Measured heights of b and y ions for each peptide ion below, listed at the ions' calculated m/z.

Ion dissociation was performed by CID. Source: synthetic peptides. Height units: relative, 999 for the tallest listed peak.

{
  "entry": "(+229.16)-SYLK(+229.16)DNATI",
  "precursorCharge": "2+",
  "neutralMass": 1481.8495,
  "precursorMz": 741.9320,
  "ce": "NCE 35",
  "mz": [317.202,475.807,480.266,533.257,590.342,593.350,625.861,676.385,890.514,950.608,1003.599,1065.635,1166.662],
  "intensity": [30,70,40,999,190,50,400,420,60,10,50,20,50],
  "ion": ["b1","b4 2+","b2","y5","b6 2+","b3","b7 2+","b8 2+","y6","b4","y7","b5","y8"]
}

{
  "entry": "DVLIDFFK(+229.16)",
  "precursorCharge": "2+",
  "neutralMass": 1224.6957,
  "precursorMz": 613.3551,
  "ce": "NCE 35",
  "mz": [215.103,328.187,376.276,441.271,449.765,506.307,523.344,556.298,670.413,703.366,785.440,850.435,898.524,1011.608],
  "intensity": [140,460,609,270,50,270,869,210,360,390,999,280,240,20],
  "ion": ["b2","b3","y1","b4","y5 2+","y6 2+","y2","b5","y3","b6","y4","b7","y5","y6"]
}

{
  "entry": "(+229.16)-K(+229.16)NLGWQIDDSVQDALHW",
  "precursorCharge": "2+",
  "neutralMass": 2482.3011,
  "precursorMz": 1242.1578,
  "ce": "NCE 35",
  "mz": [455.240,526.277,587.428,641.304,649.804,701.471,707.416,713.833,764.930,769.363,808.446,814.555,835.384,857.980,868.431,871.577,922.009,948.947,955.463,979.523,1015.041,1057.656,1070.490,1071.583,1140.113,1185.517,1298.601,1413.825,1426.660,1528.852,1612.739,1615.884,1669.760,1714.953,1782.845,1843.011,1896.887,1958.038],
  "intensity": [20,70,90,30,30,100,180,10,260,50,70,100,20,90,20,90,150,10,300,899,989,270,290,999,859,270,180,529,20,609,30,60,50,90,20,70,40,220],
  "ion": ["y3","y4","b1","y5","y11 2+","b2","b8 2+","y12 2+","b9 2+","y6","b10 2+","b3","y14 2+","b11 2+","y7","b4","b12 2+","y16 2+","y8","b13 2+","b14 2+","b5","y9","b15 2+","b16 2+","y10","y11","b8","y12","b9","y13","b10","y14","b11","y15","b12","y16","b13"]
}

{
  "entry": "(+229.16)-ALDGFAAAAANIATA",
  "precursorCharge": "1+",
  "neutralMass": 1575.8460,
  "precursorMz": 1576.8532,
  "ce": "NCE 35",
  "mz": [529.318,586.340,733.408,804.445,875.482,946.520,1017.557,1048.542,1088.594,1202.637,1315.721,1386.758,1487.806],
  "intensity": [380,70,260,350,549,609,619,30,569,729,999,679,410],
  "ion": ["b3","b4","b5","b6","b7","b8","b9","y12","b10","b11","b12","b13","b14"]
}

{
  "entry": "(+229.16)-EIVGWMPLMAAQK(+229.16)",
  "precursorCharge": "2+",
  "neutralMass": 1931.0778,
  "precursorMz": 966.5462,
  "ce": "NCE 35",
  "mz": [359.213,376.276,472.297,504.334,571.365,575.371,628.387,646.409,777.449,787.443,814.466,890.533,945.507,987.586,1042.559,1118.626,1155.643,1286.684,1304.706,1357.721,1361.727,1428.758,1460.796,1556.817,1573.880],
  "intensity": [220,90,290,100,290,130,290,140,120,90,559,30,629,999,10,460,70,70,130,60,420,40,190,40,70],
  "ion": ["b1","y1","b2","y2","b3","y3","b4","y4","y5","y12 2+","b5","y6","b6","y7","b7","y8","b8","b9","y9","b10","y10","b11","y11","b12","y12"]
}

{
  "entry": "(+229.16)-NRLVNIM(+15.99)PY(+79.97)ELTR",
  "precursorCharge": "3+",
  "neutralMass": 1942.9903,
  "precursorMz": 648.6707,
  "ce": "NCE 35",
  "mz": [250.661,259.650,276.167,307.203,356.737,389.251,413.758,429.691,470.301,500.314,503.209,518.293,543.818,592.345,613.398,616.773,666.307,712.467,713.859,761.323,778.381,800.899,826.510,834.923,858.376,885.447,939.594,1005.411,1086.629,1118.495,1232.538],
  "intensity": [30,10,40,20,50,70,310,80,859,20,50,20,999,40,70,589,30,30,30,20,160,20,70,100,689,70,40,130,40,10,10],
  "ion": ["b2 2+","y4 2+","y2","b3 2+","b4 2+","y3","b5 2+","y6 2+","b6 2+","b2","y7 2+","y4","b7 2+","b8 2+","b3","y9 2+","y10 2+","b4","b9 2+","y5","b10 2+","y12 2+","b5","b11 2+","y6","b12 2+","b6","y7","b7","y8","y9"]
}